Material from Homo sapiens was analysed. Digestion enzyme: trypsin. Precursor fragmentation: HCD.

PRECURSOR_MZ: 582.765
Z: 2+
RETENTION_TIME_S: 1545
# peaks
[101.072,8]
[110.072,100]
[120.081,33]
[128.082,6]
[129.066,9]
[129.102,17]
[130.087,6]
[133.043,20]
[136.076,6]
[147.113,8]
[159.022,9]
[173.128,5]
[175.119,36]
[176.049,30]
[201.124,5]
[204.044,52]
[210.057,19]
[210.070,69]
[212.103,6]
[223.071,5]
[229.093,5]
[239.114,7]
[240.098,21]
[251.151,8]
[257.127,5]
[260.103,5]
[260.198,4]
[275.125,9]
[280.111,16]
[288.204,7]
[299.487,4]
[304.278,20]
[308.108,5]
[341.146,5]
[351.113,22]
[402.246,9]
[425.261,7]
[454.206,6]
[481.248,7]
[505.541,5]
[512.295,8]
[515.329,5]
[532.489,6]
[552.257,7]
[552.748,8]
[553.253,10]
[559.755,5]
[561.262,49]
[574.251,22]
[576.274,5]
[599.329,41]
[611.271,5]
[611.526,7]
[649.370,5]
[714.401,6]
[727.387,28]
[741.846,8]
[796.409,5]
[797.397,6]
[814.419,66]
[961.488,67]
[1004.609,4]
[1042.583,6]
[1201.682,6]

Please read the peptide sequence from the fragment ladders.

Precursor (2+) at m/z 582.765: neutral mass 1163.515 Da.

In the y series, reading runs from the C-terminus and begins at water plus a proton (19.018):
y1 175.119: +156.101 = R
y2 288.204: +113.085 = L/I
y3 425.261: +137.057 = H
y4 512.295: +87.034 = S
y5 599.329: +87.034 = S
y6 727.387: +128.058 = Q
y7 814.419: +87.032 = S
y8 961.488: +147.069 = F
Subtracting the last y ion from MH+: 203.03 = C(+57.02) with the terminal +43.01

The b ions, taken from the N-terminus, build up from a proton (1.007):
b1 204.044: +203.037 = C(+57.02) with the terminal +43.01
b2 351.113: +147.069 = F

The peptide matched here is (+43.01)-C(+57.02)FSQSSHLR; its mass is calculated as 1163.514 Da. Note that the steps do not separate L from I.

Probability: 0.99
Marked peaks: 101.072 is immonium Q, 110.072 is immonium H, 120.081 is immonium F, 133.043 is immonium C(cam), 175.119 is y1, 176.049 is a1, 204.044 is b1, 251.151 is HL internal, 288.204 is y2, 351.113 is b2, 425.261 is y3, 481.248 is y8^2+, 512.295 is y4, 574.251 is precursor-NH3^2+, 599.329 is y5, 727.387 is y6, 796.409 is y7-H2O, 797.397 is y7-NH3, 814.419 is y7, 961.488 is y8